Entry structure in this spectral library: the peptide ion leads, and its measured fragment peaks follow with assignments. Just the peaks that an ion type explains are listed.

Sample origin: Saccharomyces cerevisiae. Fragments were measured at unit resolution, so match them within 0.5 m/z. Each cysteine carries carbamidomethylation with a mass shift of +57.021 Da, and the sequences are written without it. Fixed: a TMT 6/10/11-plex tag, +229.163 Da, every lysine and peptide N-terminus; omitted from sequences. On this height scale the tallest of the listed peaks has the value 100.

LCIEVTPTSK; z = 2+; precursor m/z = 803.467
376.21 23 y1
463.38 13 y2
503.21 33 b2
588.45 16 a3
616.27 17 b3
661.35 100 y4
745.46 72 b4
762.44 70 y5
794.52 44 p-H2O^2+
844.45 50 b5
861.49 33 y6
945.60 54 b6
990.58 36 y7
1103.52 20 y8
1213.56 23 b9-NH3
1214.53 10 b9-NH3 iso1
1263.60 32 y9
Certainty: 0.99

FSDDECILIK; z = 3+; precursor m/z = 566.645
301.99 4 y3^2+
358.64 2 y4^2+
376.49 61 y1
471.47 2 y2-H2O
489.58 63 y2
492.36 8 b6^2+
502.82 3 y6^2+
548.93 55 b7^2+
602.63 29 y3
603.69 3 y3 iso1
605.39 100 b8^2+
715.68 2 y4
983.70 11 b6
1096.78 12 b7
Certainty: 0.99

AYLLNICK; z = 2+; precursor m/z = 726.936
273.27 5 a1
301.09 36 b1
376.31 22 y1
436.35 12 a2
464.27 61 b2
536.20 72 y2
549.37 11 a3
577.29 96 b3
578.13 6 b3 iso1
649.25 49 y3
650.25 3 y3 iso1
690.40 58 b4
718.35 55 p-H2O^2+
746.42 6 y4-NH3
763.40 100 y4
764.57 4 y4 iso1
804.40 51 b5
805.30 6 b5 iso1
876.49 89 y5
917.49 58 b6
918.38 3 b6 iso1
989.49 45 y6
1049.51 4 a7
1077.40 14 b7
Certainty: 0.99

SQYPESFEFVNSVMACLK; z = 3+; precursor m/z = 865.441
376.27 59 y1
377.21 9 y1 iso1
489.33 39 y2
490.33 9 y2 iso1
599.42 35 b8^2+
608.29 29 b3
609.31 9 b3 iso1
631.37 5 y3-H2O
649.42 80 y3
650.46 21 y3 iso1
673.10 64 b9^2+
720.47 58 y4
721.44 20 y4 iso1
722.64 77 b10^2+
822.90 40 b12^2+
834.40 13 b5
835.35 6 b5 iso1
837.47 6 y12^2+
851.49 79 y5
852.51 31 y5 iso1
921.46 8 b6
929.08 7 b14-H2O^2+
938.36 84 b14^2+
950.51 14 y6
951.53 8 y6 iso1
964.53 6 b15-H2O^2+
973.88 100 b15^2+
1037.56 8 y7
1053.91 34 b16^2+
1068.50 10 b7
1069.64 5 b7 iso1
1110.40 45 b17^2+
1151.56 9 y8
1152.58 6 y8 iso1
1197.51 18 b8
1198.54 13 b8 iso1
1344.59 9 b9
1345.60 9 b9 iso1
1443.61 16 b10
1444.62 15 b10 iso1
Certainty: 0.99